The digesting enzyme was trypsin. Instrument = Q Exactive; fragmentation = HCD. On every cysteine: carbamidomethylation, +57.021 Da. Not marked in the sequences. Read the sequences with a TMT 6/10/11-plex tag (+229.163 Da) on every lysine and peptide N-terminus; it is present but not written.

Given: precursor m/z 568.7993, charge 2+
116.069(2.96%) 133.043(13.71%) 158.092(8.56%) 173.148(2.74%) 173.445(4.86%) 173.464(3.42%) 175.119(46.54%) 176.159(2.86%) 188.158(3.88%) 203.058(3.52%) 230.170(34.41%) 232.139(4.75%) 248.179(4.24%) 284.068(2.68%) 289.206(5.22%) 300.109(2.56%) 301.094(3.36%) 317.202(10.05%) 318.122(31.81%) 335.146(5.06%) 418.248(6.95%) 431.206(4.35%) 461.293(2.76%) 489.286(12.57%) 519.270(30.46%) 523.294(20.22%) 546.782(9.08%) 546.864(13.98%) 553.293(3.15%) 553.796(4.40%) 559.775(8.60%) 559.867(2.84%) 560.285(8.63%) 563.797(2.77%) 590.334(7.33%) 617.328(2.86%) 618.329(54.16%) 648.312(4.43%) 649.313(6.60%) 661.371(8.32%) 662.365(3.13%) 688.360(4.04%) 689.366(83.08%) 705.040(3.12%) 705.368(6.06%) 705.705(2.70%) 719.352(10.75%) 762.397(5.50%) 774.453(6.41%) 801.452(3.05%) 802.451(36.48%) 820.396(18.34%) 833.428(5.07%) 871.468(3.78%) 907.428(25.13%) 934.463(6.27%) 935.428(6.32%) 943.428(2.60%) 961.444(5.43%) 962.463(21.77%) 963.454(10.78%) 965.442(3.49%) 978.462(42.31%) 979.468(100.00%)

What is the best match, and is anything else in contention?
STAEAICR, 99%

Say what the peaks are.
133.043,C(cam) immonium
158.092,y1-17
175.119,y1
230.170,whole tag
289.206,a1
317.202,b1
318.122,y2-17
335.146,y2
418.248,b2
431.206,y3-17
461.293,a3
489.286,b3
519.270,y4
560.285,precursor-17^2
590.334,a4
618.329,b4
648.312,y5
661.371,a5
689.366,b5
719.352,y6
774.453,a6
802.451,b6
820.396,y7

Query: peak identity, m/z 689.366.
Identity of m/z 689.366: b5 - the first 5 residues (STAEA), charge 1+.

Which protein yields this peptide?
Calcium-transporting ATPase 1, endoplasmic reticulum-type (ECA1, P92939), residues 658 to 665 (other genes whose proteins hold it: 6).

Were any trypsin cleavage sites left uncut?
Zero missed sites.

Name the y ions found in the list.
y1, y2, y4, y5, y6 and y7.